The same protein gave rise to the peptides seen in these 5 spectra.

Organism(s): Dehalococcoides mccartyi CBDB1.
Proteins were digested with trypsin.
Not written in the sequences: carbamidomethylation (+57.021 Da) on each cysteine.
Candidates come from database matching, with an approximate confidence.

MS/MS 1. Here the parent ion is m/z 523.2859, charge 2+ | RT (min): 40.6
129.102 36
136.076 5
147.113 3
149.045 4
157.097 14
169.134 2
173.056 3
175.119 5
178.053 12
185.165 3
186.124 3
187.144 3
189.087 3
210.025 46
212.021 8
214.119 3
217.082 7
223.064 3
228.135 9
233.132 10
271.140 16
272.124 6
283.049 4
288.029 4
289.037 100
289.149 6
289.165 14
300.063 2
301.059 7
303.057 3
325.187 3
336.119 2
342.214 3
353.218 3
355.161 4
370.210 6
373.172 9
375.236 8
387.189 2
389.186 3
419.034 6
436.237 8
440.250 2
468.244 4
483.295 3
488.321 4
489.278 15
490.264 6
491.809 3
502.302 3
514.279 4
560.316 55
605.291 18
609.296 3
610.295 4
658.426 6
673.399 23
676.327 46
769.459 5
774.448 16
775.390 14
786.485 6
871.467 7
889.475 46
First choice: GVDTLANTVR
ID confidence: secure
Close rivals: none close
Marked peaks: 175.12 y1 +R, 375.24 y3 +TV, 489.28 y4 +N, 560.32 y5 +A, 673.40 y6 +L, 774.45 y7 +T, 889.48 y8 +D, 157.10 b2 +GV, 272.12 b3 +D, 373.17 b4 +T, 436.24 y8-H2O^2, 355.16 b4-H2O, 468.24 b5-H2O, 129.10 a2, 514.28 parent-H2O^2

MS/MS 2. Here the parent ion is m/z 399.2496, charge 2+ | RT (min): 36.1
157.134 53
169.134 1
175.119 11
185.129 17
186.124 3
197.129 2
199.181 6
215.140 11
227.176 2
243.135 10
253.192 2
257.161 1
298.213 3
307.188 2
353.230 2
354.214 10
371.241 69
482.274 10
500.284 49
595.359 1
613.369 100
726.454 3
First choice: ALIEPVR
ID confidence: secure
Close rivals: none close
Marked peaks: 175.12 y1 +R, 371.24 y3 +PV, 500.28 y4 +E, 613.37 y5 +I, 307.19 y5^2, 726.45 y6 +L, 185.13 b2 +AL, 298.21 b3 +I, 257.16 y2-NH3, 353.23 y3-H2O, 354.21 y3-NH3, 482.27 y4-H2O, 595.36 y5-H2O, 157.13 a2, 169.13 int PV-CO, 197.13 int PV, 199.18 int LI-CO, 215.14 int IE-CO, 227.18 int LI, 243.14 int IE

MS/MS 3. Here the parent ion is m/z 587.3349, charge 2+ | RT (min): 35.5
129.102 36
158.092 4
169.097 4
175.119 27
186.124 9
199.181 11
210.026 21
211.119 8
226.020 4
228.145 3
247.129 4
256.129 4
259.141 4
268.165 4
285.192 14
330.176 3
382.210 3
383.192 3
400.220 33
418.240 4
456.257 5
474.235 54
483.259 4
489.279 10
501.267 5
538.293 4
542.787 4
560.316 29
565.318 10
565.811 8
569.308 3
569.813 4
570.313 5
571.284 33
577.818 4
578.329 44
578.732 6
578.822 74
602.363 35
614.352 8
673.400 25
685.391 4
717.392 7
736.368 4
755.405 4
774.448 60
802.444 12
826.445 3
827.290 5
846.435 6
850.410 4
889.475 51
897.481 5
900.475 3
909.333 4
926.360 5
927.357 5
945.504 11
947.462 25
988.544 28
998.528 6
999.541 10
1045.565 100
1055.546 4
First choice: KGVDTLANTVR
ID confidence: secure
Close rivals: none close
Marked peaks: 175.12 y1 +R, 489.28 y4 +NTV, 560.32 y5 +A, 673.40 y6 +L, 774.45 y7 +T, 889.48 y8 +D, 988.54 y9 +V, 1045.57 y10 +G, 186.12 b2 +KG, 285.19 b3 +V, 400.22 b4 +D, 501.27 b5 +T, 614.35 b6 +L, 685.39 b7 +A, 900.48 b9 +NT, 999.54 b10 +V, 158.09 y1-NH3, 169.10 b2-NH3, 268.17 b3-NH3, 382.21 b4-H2O, 383.19 b4-NH3, 483.26 b5-H2O, 578.33 parent-H2O^2, 578.82 parent-NH3^2

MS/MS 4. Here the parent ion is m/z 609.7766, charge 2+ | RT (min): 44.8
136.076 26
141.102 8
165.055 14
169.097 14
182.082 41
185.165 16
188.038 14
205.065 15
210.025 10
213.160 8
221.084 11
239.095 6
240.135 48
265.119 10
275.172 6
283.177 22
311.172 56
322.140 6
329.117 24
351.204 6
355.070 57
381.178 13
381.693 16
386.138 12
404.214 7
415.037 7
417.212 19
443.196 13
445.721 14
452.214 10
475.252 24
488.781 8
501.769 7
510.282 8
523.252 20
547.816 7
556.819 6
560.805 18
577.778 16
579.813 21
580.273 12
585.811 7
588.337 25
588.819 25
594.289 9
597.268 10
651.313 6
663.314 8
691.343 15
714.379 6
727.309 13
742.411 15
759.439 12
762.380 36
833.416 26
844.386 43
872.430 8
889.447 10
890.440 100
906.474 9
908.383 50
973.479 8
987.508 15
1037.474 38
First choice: APAAPGPEAAGM(+15.99)Y
ID confidence: secure
Close rivals: none close
Marked peaks: 182.08 y1 +Y, 329.12 y2 +M(+15.99), 386.14 y3 +G, 908.38 y9, 169.10 b2 +AP, 240.14 b3 +A, 311.17 b4 +A, 691.34 b8, 762.38 b9 +A, 833.42 b10 +A, 890.44 b11 +G, 1037.47 b12 +M(+15.99), 265.12 y2-CH4SO, 322.14 y3-CH4SO, 844.39 y9-CH4SO, 872.43 b11-H2O, 973.48 b12-CH4SO, 141.10 a2, 283.18 a4, 577.78 parent-CH4SO^2, 205.07 int GM(+15.99), 381.18 int PGPE, 452.21 int PGPEA, 523.25 int PGPEAA, 136.08 Imm-Y

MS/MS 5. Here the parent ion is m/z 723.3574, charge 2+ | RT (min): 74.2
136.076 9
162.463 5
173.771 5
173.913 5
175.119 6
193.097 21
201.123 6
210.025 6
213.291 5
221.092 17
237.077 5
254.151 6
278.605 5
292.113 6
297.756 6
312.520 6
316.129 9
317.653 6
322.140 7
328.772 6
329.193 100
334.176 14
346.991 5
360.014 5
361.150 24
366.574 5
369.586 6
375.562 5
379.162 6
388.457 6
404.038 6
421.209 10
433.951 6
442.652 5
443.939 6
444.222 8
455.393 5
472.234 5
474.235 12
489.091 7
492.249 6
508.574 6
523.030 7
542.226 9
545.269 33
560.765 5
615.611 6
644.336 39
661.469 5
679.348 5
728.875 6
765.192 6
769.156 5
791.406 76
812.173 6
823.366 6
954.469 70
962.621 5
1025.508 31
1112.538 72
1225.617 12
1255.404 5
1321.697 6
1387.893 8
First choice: GYISAYFVTDPGR
ID confidence: secure
Close rivals: none close
Marked peaks: 175.12 y1 +R, 329.19 y3 +PG, 444.22 y4 +D, 545.27 y5 +T, 644.34 y6 +V, 791.41 y7 +F, 954.47 y8 +Y, 1025.51 y9 +A, 1112.54 y10 +S, 1225.62 y11 +I, 221.09 b2 +GY, 334.18 b3 +I, 421.21 b4 +S, 492.25 b5 +A, 474.24 b5-H2O, 193.10 a2, 201.12 int IS, 322.14 int SAY, 136.08 Imm-Y

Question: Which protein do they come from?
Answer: Chaperonin GroEL (groEL, Q3ZYW8).

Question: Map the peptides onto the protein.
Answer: KGVDTLANTVR (17-27), GVDTLANTVR (18-27), GYISAYFVTDPGR (196-208), ALIEPVR (443-449), APAAPGPEAAGMY (525-537).

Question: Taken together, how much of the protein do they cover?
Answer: Coverage: 44 of 537 residues, 8%.